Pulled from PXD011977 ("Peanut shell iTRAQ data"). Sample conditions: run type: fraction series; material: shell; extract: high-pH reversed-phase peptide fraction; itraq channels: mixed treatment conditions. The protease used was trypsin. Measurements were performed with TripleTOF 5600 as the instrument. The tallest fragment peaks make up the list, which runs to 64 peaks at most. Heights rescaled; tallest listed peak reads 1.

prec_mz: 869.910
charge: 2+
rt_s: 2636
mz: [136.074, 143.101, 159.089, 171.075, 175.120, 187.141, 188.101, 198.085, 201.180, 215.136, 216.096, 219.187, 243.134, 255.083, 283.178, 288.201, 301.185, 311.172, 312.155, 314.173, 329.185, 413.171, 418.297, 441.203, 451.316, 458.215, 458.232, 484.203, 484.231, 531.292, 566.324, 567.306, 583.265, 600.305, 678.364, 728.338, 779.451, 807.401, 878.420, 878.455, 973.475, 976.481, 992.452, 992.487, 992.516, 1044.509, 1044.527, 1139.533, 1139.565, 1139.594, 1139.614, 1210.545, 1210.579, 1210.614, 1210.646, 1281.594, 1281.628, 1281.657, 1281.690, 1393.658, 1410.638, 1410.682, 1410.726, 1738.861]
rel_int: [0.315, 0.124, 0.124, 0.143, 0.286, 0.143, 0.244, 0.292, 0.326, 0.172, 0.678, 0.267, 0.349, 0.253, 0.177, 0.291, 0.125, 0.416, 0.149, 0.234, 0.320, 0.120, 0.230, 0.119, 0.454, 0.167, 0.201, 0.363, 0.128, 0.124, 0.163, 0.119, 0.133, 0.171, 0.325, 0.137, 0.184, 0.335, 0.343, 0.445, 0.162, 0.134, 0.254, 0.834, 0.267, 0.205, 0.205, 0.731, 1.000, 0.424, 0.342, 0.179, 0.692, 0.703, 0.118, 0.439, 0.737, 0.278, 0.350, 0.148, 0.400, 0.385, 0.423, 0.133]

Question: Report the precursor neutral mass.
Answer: 1737.805 Da. Working: subtract the proton mass 1.00728 from the m/z, then multiply by 2.

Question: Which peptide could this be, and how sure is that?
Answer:
1. NTLEAAFNAEFNEIR	99%

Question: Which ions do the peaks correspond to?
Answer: y1 (175.120), a2 (188.101), b2-H2O (198.085), b2 (216.096), internal LE (243.134), y2 (288.201), a3 (301.185), b3-H2O (311.172), b3-NH3 (312.155), internal LEA (314.173), b3 (329.185), b4-NH3 (441.203), b4 (458.232), y4 (531.292), b6-NH3 (583.265), b6 (600.305), y5 (678.364), y6 (807.401), y7 (878.420), y8 (992.487), y9 (1139.533), y10 (1210.579), y11 (1281.628), y12-NH3 (1393.658), y12 (1410.682), precursor (1738.861)

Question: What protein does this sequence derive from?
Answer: Allergen Ara h 1, clone P17 (P43237), residues 313 to 327; the same sequence is also encoded elsewhere (other genes: 6).

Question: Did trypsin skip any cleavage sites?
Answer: No site was missed.